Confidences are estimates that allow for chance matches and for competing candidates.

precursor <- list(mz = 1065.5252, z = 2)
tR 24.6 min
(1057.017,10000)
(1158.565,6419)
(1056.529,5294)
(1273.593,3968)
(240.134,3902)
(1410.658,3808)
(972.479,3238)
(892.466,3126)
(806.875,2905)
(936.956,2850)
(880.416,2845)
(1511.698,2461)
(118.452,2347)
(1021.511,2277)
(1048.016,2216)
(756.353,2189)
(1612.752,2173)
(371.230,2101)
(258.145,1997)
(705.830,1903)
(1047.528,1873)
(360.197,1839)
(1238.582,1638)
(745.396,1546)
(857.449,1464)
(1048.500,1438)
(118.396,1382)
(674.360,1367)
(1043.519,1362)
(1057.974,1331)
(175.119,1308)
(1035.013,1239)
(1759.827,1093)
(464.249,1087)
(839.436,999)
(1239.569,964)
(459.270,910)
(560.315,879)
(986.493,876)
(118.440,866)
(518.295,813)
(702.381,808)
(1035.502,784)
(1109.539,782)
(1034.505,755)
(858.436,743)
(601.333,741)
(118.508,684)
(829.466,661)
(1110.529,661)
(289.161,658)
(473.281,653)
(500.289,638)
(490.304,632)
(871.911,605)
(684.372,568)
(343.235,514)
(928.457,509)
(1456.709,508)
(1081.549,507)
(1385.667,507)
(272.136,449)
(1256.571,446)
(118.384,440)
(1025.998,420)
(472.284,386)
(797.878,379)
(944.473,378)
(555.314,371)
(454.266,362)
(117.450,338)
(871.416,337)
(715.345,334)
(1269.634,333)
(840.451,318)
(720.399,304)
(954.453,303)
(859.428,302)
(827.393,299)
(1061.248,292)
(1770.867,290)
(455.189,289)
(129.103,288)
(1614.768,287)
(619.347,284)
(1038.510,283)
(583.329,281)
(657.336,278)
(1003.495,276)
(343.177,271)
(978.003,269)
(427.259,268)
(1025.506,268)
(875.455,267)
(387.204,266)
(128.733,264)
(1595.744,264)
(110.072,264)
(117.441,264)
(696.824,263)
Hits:
#1 GTVLFTTHDHEFANTVANR [99%]
Modifications: none | Formula: C93H140N28O30 | Cleavages seen: 17 of 18 | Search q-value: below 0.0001 | Protein match: Probable ATP-binding protein YbiT (Celly_2667, F0R9Y9) | Residues: 487-505 | Stretches of unproven order: G1-T2
Labelled peaks: 110.072 is Imm-H; 175.119 is y1; 240.134 is b3-H2O; 258.145 is b3; 272.136 is y2-NH3; 289.161 is y2; 343.177 is y3-NH3; 343.235 is a4; 360.197 is y3; 371.230 is b4; 455.189 is internal-TTHD; 459.270 is y4; 490.304 is a5; 500.289 is b5-H2O; 518.295 is b5; 560.315 is y5; 601.333 is b6-H2O; 619.347 is b6; 657.336 is y6-NH3; 674.360 is y6; 696.824 is y12-H2O²⁺; 702.381 is b7-H2O; 705.830 is y12²⁺; 720.399 is b7; 745.396 is y7; 756.353 is y13²⁺; 797.878 is y14-H2O²⁺; 806.875 is y14²⁺; 827.393 is b15-H2O²⁺; 839.436 is b8-H2O; 857.449 is b8; 871.416 is y15-H2O²⁺; 871.911 is y15-NH3²⁺; 880.416 is y15²⁺; 892.466 is y8; 936.956 is y16²⁺; 972.479 is b9; 986.493 is y17²⁺; 1003.495 is y9-H2O; 1021.511 is y9; 1056.529 is parent-H2O²⁺; 1057.017 is parent-NH3²⁺; 1081.549 is a10; 1109.539 is b10; 1158.565 is y10; 1238.582 is b11; 1256.571 is y11-NH3; 1273.593 is y11; 1385.667 is b12; 1410.658 is y12; 1511.698 is y13; 1595.744 is y14-NH3; 1612.752 is y14; 1759.827 is y15; 1770.867 is b16

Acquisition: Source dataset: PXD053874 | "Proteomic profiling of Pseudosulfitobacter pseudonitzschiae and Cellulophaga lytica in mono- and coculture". Species in the dataset: Cellulophaga lytica and Pseudosulfitobacter pseudonitzschiae. Conditions of this sample: material: cells from agar colonies; medium: RMAR agar (1.2% agar). Proteins were subjected to digestion with trypsin. Instrument: Orbitrap Exploris 480 (fragmentation by HCD).